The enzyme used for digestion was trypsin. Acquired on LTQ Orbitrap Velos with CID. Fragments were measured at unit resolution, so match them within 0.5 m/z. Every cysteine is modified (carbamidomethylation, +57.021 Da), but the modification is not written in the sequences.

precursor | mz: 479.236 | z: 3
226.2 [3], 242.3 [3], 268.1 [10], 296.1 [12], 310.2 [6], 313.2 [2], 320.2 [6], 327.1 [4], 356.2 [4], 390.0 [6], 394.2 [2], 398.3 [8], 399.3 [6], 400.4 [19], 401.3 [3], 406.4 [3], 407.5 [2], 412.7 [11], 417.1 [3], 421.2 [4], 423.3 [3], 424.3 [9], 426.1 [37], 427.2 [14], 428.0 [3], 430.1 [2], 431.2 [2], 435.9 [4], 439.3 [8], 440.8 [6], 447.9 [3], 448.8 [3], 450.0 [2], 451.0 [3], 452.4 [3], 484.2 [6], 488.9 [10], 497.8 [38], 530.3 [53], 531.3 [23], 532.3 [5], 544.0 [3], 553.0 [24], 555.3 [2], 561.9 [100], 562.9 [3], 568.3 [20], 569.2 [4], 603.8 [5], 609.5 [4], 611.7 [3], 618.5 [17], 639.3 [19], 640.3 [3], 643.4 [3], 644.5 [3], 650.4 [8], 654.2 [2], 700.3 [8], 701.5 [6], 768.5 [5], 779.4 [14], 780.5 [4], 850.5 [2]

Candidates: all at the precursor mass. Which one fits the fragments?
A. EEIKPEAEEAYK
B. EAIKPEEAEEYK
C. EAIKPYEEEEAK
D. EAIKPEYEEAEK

Chosen: B (EAIKPEEAEEYK). How many b and y ions does each candidate match? 7 for A, 12 for B, 6 for C and 6 for D.

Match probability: 99%
Peak labels: y9++ at 561.9; y8++ at 497.8; b8-H2O++ at 426.1; y9-H2O++ at 553.0; y4 at 568.3; y5 at 639.3; y10++ at 618.5; b7-H2O at 779.4; b3-H2O at 296.1; y10+++ at 412.7; y8-H2O++ at 488.9; b4-H2O at 424.3; y3 at 439.3; y2 at 310.2; y6 at 768.5; y3-H2O at 421.2; b7-H2O M+1 at 780.5; y4 M+1 at 569.2; y5 M+1 at 640.3